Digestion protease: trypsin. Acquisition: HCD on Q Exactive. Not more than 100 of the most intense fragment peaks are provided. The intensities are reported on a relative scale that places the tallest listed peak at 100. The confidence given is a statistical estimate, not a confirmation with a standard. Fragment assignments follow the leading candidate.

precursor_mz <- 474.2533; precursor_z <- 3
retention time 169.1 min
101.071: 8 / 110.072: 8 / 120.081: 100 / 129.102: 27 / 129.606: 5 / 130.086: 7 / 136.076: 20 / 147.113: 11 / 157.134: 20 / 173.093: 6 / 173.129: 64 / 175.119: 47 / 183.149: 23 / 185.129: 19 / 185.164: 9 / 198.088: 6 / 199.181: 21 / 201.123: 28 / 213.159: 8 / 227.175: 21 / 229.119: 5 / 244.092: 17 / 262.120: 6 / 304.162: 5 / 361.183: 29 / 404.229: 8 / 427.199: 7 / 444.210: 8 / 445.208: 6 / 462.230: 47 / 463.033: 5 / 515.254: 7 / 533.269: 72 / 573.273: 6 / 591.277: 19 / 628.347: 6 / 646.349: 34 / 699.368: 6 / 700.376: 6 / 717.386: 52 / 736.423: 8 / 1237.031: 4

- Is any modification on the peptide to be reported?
  Modifications to report: none.

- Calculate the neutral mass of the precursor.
  1419.738 Da. Working: subtract the proton mass 1.00728 from the m/z, then multiply by 3.

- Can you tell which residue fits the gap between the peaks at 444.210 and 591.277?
  The gap comes to 147.067. The residue that fits is phenylalanine (F), residue mass 147.068.

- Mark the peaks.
  175.119 = y1, 304.162 = y2, 361.183 = y3, 462.230 = y4, 533.269 = y5, 646.349 = y6, 717.386 = y7, 201.123 = b2, 444.210 = b4, 591.277 = b5, 445.208 = y4-NH3, 515.254 = y5-H2O, 628.347 = y6-H2O, 573.273 = b5-H2O, 173.129 = a2, 157.134 = int(IA-CO), 173.093 = int(AT), 185.129 = int(IA), 229.119 = int(VE), 244.092 = int(EN), 262.120 = int(NF), 120.081 = Imm-F

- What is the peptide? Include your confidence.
  TVENFIALATGER
Chance of being right: 0.99

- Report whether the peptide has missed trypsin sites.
  Missed sites: 0.

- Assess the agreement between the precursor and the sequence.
  Theory gives m/z 474.2525; the error is then +1.6 ppm.

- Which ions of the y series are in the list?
  y1, y2, y3, y4, y5, y6 and y7.

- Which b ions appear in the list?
  b2, b4 and b5.